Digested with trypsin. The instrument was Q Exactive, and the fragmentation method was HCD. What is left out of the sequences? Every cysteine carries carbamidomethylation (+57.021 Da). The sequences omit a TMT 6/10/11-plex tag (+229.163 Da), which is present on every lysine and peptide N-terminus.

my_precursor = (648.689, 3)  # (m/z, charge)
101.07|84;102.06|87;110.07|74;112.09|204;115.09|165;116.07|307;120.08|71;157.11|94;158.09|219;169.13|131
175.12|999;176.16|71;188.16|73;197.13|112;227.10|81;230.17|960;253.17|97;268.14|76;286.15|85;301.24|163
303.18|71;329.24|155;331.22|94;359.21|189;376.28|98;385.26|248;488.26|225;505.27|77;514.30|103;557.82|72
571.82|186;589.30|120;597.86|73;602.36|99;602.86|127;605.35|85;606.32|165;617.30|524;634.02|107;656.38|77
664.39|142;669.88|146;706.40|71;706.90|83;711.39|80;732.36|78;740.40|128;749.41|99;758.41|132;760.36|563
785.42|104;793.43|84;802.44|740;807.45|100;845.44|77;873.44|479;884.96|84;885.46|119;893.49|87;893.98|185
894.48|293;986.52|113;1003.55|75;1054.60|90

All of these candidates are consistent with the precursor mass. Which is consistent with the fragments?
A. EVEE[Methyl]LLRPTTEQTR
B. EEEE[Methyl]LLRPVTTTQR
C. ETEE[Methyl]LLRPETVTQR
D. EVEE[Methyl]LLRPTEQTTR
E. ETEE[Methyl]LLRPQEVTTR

Select B (EEEE[Methyl]LLRPVTTTQR). Per candidate, the matched b and y ions number 6 for A, 15 for B, 10 for C, 6 for D and 9 for E.

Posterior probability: 90%
Peaks accounted for: 175.12 y1, 303.18 y2, 505.27 y4, 606.32 y5, 802.44 y7, 664.39 y11²⁺, 793.43 y13²⁺, 359.21 b1, 488.26 b2, 617.30 b3, 760.36 b4, 873.44 b5, 986.52 b6, 571.82 b7²⁺, 669.88 b9²⁺, 157.11 y1-H2O, 158.09 y1-NH3, 286.15 y2-NH3, 1054.60 y9-NH3, 711.39 b10-H2O²⁺, 331.22 a1, 589.30 a3, 732.36 a4, 845.44 a5, 169.13 PV-CO internal, 197.13 PV internal, 101.07 imm Q, 102.06 imm E, 112.09 imm R-NH3, 230.17 whole tag